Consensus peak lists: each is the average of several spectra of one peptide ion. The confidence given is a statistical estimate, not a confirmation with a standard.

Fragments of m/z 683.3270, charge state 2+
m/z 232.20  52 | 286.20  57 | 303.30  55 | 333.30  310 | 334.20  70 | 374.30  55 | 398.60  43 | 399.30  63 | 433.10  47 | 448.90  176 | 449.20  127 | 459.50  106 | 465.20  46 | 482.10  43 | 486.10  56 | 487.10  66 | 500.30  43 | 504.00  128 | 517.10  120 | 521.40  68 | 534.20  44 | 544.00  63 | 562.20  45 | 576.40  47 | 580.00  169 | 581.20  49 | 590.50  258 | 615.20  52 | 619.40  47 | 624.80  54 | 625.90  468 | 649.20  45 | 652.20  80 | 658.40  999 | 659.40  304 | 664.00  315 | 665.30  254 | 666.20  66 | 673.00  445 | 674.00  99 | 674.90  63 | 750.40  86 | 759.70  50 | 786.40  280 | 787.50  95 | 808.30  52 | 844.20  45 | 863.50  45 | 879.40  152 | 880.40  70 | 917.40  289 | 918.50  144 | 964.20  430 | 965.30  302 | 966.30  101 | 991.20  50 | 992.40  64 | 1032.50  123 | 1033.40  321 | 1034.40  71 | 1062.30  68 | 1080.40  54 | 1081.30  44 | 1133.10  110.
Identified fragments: 333.30: y3+ | 658.40: y6+ | 786.40: y7+ | 917.40: y8+ | 459.50: y8++ | 1032.50: y9+ | 590.50: y10++ | 625.90: y11++ | 448.90: b4+ | 580.00: b5+ | 1033.40: b9+ | 562.20: b5-H2O+ | 517.10: y9++ or b9++ | 659.40: y6+ isotope | 787.50: y7+ isotope | 1034.40: b9+ isotope
Proposed sequence: DAFDMKPLDASR
Est. probability: 99%
Molecular formula: C58H92N16O20S
Calculated monoisotopic mass: 1364.6395 Da
Share of listed intensity explained: 47%
From protein: Cytochrome c oxidase subunit 4, mitochondrial (cox4, P79010)
Protein positions: 88-99
Order taken from the database: P7-D9, A10-R12

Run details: This one is from Schizosaccharomyces pombe. Fragmented by CID. Fragments were measured at unit resolution, so match them within 0.5 m/z.